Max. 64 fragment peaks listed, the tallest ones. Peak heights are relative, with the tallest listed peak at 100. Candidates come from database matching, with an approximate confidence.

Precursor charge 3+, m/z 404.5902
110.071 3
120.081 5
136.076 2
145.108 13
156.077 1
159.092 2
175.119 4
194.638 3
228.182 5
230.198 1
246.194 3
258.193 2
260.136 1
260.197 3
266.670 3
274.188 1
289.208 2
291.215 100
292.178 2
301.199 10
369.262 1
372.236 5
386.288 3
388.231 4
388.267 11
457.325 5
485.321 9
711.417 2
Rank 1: [iTRAQ4plex]-LNLPEIPK[iTRAQ4plex]
Probability: 98%
Could also be: none
Mods: an iTRAQ 4-plex tag on the N-terminus and an iTRAQ 4-plex tag on K8; Calculated monoisotopic mass: 1210.7529 Da; Precursor mass error: -3.4 ppm; Explained intensity: 74%; Bonds covered: 6 of 7; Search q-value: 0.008; Precursor neutral mass: 1210.749 Da; Stretches of unproven order: P4-E5
Ions assigned:
110.071 3 none
120.081 5 none
136.076 2 none
145.108 13 whole tag
156.077 1 none
159.092 2 none
175.119 4 none
194.638 3 y2 2+
228.182 5 none
230.198 1 a1
246.194 3 none
258.193 2 b1
260.136 1 none
260.197 3 none
266.670 3 none
274.188 1 y1-NH3
289.208 2 none
291.215 100 y1
292.178 2 none
301.199 10 none
369.262 1 none
372.236 5 b2
386.288 3 none
388.231 4 none
388.267 11 y2
457.325 5 a3
485.321 9 b3
711.417 2 b5

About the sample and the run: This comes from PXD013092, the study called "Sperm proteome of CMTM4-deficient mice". Organism of origin: Mus musculus. Sample details: material: sperm; itraq mix: Cmtm4 knockout and wild type. The protein sample was treated with trypsin for digestion. Acquisition instrument: Q Exactive.